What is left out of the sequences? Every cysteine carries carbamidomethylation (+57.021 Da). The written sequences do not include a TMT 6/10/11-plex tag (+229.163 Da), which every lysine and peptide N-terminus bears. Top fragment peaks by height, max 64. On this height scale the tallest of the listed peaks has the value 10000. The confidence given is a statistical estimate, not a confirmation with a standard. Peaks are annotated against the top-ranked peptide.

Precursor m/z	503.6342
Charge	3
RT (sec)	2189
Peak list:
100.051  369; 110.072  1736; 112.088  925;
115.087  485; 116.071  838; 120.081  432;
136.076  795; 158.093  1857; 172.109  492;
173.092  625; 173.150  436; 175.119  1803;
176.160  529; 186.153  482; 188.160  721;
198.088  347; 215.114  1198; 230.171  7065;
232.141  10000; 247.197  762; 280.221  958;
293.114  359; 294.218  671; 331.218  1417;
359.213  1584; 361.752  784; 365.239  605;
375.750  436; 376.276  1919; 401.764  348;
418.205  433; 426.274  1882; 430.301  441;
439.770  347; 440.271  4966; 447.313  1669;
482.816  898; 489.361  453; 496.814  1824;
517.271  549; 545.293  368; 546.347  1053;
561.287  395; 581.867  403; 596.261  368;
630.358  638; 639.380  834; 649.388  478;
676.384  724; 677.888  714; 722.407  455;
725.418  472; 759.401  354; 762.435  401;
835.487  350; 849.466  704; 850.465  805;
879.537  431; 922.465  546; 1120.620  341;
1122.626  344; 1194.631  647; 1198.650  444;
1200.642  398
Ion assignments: 175.119 -> y1+; 232.141 -> y2+; 418.205 -> y4+; 517.271 -> y5+; 630.358 -> y6+; 759.401 -> y7+; 922.465 -> y8+; 294.218 -> b1++; 375.750 -> b2++; 879.537 -> b3+; 440.271 -> b3++; 496.814 -> b4++; 546.347 -> b5++; 581.867 -> b6++; 639.380 -> b7++; 158.093 -> y1-NH3+; 215.114 -> y2-NH3+; 293.114 -> int(YE); 112.088 -> immonium R-NH3; 136.076 -> immonium Y; 230.171 -> tag ion
Peptide candidates: {"KYEIVADGR": "99%"}
Modified residues: only the fixed ones; Precursor error: +2.9 ppm; Bond coverage: 8 of 8; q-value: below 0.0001; Protein: Titin (Ttn, A2ASS6); Protein positions: 14118-14126; Species: Mus musculus; Precursor neutral mass: 1507.881 Da; Order taken from the database: none

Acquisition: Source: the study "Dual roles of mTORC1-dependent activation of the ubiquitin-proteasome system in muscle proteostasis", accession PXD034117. The sample was sourced from Mus musculus. Proteolytic enzyme: trypsin. Instrument of acquisition: Q Exactive HF.